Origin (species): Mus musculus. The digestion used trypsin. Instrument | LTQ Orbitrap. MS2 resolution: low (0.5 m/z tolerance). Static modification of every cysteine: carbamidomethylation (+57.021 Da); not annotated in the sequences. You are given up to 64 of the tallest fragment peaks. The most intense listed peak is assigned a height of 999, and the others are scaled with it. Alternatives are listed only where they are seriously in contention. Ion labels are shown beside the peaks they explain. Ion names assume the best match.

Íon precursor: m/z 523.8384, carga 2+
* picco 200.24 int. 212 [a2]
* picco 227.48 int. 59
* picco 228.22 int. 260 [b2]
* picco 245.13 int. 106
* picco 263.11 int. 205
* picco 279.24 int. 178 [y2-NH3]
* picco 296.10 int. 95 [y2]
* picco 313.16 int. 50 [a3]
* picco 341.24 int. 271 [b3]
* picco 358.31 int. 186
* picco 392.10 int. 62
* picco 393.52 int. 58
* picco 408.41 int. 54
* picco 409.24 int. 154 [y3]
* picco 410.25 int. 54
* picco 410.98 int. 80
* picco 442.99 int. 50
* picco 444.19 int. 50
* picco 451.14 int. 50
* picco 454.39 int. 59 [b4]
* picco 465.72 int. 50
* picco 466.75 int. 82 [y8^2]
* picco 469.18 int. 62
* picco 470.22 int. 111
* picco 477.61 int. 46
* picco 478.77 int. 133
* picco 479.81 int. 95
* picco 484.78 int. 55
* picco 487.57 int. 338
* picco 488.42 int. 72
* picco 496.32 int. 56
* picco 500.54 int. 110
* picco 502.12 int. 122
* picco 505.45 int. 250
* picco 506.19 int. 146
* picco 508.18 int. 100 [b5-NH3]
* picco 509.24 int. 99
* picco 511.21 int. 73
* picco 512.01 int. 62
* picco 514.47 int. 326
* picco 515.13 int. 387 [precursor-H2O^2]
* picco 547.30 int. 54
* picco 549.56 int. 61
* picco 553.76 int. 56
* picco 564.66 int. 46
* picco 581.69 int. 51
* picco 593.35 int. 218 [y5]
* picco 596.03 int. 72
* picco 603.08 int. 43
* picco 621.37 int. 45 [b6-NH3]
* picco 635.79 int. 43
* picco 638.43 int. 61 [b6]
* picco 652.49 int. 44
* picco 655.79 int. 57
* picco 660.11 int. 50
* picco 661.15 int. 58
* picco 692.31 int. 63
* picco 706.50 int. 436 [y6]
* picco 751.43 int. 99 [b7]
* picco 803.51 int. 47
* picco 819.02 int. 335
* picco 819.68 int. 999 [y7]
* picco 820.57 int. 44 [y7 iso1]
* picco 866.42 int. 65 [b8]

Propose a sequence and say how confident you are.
{"NIIIALIDR[Label:13C(6)]": "very high"}

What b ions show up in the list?
b2, b3, b4, b6, b7 and b8.

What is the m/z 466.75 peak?
m/z 466.75: y8^2, the last 8 residues (IIIALIDR), charge 2+.

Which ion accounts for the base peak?
mz=819.68; ion=y7; description=the last 7 residues (IIALIDR), charge 1+

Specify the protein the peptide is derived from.
Vacuolar protein sorting-associated protein 35 (Vps35, Q9EQH3), residues 297 to 305.